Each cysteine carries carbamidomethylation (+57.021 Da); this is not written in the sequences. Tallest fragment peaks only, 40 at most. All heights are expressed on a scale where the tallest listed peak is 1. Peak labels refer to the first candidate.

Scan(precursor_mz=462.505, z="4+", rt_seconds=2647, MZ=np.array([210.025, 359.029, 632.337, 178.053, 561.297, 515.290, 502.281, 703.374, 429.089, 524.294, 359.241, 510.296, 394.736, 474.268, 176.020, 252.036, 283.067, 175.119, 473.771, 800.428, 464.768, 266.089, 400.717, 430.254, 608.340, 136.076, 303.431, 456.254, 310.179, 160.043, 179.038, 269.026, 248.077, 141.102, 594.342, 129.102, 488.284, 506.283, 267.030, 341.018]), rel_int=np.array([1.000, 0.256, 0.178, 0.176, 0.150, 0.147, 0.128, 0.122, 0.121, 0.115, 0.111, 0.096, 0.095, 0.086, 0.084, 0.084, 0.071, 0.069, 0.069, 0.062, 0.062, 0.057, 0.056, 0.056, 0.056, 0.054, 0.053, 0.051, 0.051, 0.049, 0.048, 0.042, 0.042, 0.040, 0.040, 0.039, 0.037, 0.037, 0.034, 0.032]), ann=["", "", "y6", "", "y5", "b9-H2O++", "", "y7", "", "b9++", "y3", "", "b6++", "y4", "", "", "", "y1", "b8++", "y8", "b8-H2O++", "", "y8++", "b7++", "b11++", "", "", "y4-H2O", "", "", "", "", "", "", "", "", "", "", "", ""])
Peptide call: RRPQLHASTPAASDALR
Match probability: 0.99
Mods: none
Formula: C77H131N29O24
Bonds covered: 10 of 16
Source protein: Nuclear pore complex protein Nup153 (Dvir\GJ14813, B4MEH1)
Residues: 201-217
Taxon: Drosophila virilis
Observed mass: 1845.991 Da
Order taken from the database: R1-H6, A15-L16

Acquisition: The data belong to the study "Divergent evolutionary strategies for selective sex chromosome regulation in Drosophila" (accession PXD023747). Sampled organism(s): Drosophila virilis. Experimental condition: treatment: FLAG pull-down of MSL2vir-FLAG; extract: anti-FLAG affinity purification, on-bead tryptic digest. The peptides result from digestion with trypsin. Setup: Q Exactive HF, HCD.